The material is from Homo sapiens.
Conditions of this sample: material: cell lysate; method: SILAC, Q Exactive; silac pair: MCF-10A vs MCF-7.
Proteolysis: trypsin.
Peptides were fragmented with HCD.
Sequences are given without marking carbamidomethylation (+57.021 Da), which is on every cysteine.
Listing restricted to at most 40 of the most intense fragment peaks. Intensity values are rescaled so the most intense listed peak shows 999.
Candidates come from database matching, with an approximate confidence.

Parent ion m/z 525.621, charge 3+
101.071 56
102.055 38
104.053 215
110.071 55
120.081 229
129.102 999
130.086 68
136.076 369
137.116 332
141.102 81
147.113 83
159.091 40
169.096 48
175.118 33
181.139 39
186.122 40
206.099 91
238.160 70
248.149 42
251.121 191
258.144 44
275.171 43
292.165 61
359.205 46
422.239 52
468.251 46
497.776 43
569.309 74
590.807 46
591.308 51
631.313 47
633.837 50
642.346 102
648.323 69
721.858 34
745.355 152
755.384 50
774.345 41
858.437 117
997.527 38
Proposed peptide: YKTGKNKWFFQK
Confidence in the match: 0.99
Could also be: none in contention
PTMs: none
Chemical formula: C77H111N19O17
Calculated monoisotopic mass: 1573.8405 Da
Explained intensity: 54%
Species: Homo sapiens
Fragment assignments: 101.071 (Q immonium), 120.081 (F immonium), 129.102 (y1-H2O), 130.086 (y1-NH3), 136.076 (Y immonium), 147.113 (y1), 159.091 (W immonium), 258.144 (y2-NH3), 275.171 (y2), 292.165 (b2), 422.239 (y3), 569.309 (y4), 633.837 (y10-NH3++), 642.346 (y10++), 755.384 (y5), 997.527 (y7)